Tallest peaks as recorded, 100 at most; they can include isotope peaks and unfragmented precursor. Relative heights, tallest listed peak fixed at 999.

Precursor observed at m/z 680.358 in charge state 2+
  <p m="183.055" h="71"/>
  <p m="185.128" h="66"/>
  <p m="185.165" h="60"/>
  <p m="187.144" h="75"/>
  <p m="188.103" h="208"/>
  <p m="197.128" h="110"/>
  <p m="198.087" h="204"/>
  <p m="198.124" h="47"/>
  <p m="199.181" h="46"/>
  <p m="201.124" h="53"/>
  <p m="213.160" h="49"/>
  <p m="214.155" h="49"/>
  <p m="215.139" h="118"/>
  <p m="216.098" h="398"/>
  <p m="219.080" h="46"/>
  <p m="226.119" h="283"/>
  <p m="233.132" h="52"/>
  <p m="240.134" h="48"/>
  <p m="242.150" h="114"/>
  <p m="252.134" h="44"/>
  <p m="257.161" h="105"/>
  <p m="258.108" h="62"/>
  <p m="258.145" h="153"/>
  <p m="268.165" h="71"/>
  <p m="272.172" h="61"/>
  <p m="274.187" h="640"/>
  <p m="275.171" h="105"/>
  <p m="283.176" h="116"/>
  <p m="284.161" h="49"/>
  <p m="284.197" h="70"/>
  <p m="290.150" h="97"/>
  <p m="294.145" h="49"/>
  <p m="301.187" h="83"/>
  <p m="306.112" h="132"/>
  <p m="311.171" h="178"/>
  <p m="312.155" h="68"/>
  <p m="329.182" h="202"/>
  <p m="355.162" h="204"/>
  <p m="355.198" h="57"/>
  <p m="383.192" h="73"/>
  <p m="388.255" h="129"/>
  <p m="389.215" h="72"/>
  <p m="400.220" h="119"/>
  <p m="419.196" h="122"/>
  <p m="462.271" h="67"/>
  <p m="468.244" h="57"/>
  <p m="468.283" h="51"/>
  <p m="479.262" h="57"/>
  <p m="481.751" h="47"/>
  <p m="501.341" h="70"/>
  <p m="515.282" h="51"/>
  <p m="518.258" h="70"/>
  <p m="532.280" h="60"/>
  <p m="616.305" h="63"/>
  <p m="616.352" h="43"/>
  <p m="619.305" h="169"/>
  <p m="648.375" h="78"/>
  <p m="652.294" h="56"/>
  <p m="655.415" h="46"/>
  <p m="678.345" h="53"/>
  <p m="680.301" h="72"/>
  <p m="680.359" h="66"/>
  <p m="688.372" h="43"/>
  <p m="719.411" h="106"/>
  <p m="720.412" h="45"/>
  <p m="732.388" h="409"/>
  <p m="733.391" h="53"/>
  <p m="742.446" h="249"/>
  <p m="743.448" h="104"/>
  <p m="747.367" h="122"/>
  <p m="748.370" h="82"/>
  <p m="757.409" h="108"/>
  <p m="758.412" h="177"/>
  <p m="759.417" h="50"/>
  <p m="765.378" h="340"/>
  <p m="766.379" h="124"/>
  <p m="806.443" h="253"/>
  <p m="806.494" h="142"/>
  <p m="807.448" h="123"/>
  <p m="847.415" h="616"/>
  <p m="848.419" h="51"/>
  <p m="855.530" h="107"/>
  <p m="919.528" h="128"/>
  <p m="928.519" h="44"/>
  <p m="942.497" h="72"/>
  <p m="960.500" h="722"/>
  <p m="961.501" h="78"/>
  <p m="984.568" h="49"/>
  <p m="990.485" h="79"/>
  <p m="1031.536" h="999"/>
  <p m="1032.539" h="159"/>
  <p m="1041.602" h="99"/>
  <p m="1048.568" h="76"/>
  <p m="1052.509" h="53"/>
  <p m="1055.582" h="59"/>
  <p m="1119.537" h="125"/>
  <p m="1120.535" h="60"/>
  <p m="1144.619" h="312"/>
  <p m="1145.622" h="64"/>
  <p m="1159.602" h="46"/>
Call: NTLALDLTEDVR
Match confidence: firm
Chemical formula: C57H98N16O22 | Calculated mass: 1358.7042 Da | Share of listed intensity explained: 51% | Organism: Chlorobaculum tepidum | Measured neutral mass: 1358.701 Da | Stretches of unproven order: N1-T2, V11-R12
Peak annotations:
274.187	y2
389.215	y3
518.258	y4
619.305	y5
732.388	y6
847.415	y7
960.500	y8
1031.536	y9
1144.619	y10
216.098	b2
329.182	b3
400.220	b4
257.161	y2-NH3
942.497	y8-H2O
198.087	b2-H2O
311.171	b3-H2O
312.155	b3-NH3
383.192	b4-NH3
188.103	a2
301.187	a3
680.359	precursor 2+
185.128	int LA
187.144	int TL-CO
197.128	int TL-H2O
215.139	int TL
733.391	y6 isotope
848.419	y7 isotope
961.501	y8 isotope
1032.539	y9 isotope
1145.622	y10 isotope
Apparently also in the isolation window: IGDKTYSPQEISAM[+15.9949]ILQK/3 at m/z 680.02, with y2 275.171, y3 388.255, y4 501.341, b5 515.282, y5 648.375, b6 678.345, y6 719.411, b7 765.378, y7 806.443, y8 919.528, b9 990.485, y9 1048.568, b10 1119.537

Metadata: Taxonomy: Chlorobaculum tepidum TLS. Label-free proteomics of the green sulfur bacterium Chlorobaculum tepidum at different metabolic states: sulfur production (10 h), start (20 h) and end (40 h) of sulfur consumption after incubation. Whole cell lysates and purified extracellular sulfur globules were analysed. Sample details: material: whole cell lysate; time: 40 hours post incubation. Enzyme used for proteolysis: trypsin. MS/MS fragmentation: HCD.